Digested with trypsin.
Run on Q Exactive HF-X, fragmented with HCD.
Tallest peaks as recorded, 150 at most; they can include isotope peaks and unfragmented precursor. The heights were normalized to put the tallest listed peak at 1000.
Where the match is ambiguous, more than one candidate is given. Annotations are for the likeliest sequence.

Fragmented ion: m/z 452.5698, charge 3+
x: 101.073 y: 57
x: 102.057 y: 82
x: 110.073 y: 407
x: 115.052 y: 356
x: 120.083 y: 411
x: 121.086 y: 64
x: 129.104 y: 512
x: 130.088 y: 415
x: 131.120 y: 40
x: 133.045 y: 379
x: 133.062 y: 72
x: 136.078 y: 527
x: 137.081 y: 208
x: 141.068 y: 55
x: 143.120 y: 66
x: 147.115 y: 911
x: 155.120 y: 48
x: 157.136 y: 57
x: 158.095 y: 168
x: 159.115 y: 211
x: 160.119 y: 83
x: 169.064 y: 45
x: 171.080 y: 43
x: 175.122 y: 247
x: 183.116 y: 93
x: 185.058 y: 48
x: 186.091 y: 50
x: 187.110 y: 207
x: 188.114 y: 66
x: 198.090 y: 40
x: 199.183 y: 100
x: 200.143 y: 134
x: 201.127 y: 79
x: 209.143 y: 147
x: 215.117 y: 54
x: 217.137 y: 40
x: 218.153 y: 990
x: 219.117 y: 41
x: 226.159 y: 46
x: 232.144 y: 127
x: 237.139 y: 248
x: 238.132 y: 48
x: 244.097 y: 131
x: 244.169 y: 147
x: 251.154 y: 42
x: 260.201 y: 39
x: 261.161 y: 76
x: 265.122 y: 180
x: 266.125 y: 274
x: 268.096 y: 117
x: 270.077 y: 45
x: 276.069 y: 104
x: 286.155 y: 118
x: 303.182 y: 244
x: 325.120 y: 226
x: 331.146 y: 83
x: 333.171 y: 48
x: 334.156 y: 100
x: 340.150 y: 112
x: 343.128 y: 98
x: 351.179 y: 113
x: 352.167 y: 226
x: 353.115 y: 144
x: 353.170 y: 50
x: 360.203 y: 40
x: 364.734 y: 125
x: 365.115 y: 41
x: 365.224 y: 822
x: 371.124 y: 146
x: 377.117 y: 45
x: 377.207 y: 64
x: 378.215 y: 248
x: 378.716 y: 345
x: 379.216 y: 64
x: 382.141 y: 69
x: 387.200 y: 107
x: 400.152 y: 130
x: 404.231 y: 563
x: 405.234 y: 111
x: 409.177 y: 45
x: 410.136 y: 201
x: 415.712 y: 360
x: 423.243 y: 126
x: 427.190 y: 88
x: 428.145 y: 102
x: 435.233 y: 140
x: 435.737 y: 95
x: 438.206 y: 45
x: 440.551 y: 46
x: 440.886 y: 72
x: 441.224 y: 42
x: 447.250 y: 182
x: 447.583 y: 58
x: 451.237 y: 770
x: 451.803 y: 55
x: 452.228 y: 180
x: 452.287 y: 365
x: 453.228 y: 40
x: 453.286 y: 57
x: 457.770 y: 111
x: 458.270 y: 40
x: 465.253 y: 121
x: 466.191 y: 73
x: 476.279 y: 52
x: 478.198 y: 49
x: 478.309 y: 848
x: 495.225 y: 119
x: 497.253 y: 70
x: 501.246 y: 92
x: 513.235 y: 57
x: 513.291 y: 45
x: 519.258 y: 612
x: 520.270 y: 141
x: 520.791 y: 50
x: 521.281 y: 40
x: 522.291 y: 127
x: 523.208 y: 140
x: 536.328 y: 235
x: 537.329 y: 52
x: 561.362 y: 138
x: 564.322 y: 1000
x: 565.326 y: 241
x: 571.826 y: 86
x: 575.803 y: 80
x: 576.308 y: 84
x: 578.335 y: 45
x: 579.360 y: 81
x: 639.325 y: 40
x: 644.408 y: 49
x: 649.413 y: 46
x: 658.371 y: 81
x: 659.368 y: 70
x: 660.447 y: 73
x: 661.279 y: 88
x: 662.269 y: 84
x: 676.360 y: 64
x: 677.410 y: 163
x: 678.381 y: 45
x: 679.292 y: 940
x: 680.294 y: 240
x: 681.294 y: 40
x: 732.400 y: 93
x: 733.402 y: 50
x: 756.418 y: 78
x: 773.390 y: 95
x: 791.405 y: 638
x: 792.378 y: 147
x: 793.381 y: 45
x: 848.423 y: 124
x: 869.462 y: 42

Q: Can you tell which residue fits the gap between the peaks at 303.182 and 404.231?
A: The spacing comes out at 101.049. That corresponds to threonine (T), residue mass 101.048.

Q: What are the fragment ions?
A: 110.073 = Imm-H | 133.045 = Imm-C(cam) | 158.095 = y1-NH3 | 175.122 = y1 | 209.143 = a2 | 215.117 = y2-NH3 | 232.144 = y2 | 237.139 = b2 | 286.155 = y3-NH3 | 303.182 = y3 | 331.146 = y6-H2O++ | 334.156 = b3-H2O | 340.150 = y6++ | 352.167 = b3 | 353.170 = b3 isotope | 377.117 = C[Carbamidomethyl]DT internal | 404.231 = y4 | 405.234 = y4 isotope | 501.246 = y5-H2O | 519.258 = y5 | 536.328 = a5 | 537.329 = a5 isotope | 564.322 = b5 | 565.326 = b5 isotope | 649.413 = a6 | 661.279 = y6-H2O | 662.269 = y6-NH3 | 677.410 = b6 | 679.292 = y6 | 680.294 = y6 isotope | 681.294 = y6 2nd isotope | 792.378 = y7 | 793.381 = y7 isotope

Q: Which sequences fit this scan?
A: HVDVLIC[Carbamidomethyl]DTAGR
Confidence in the match: very strong, 98%

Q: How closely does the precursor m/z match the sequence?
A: Theoretical m/z = 452.5627, thus error = +15.6 ppm.

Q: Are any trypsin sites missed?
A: None.

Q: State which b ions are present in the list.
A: b2, b3, b5 and b6.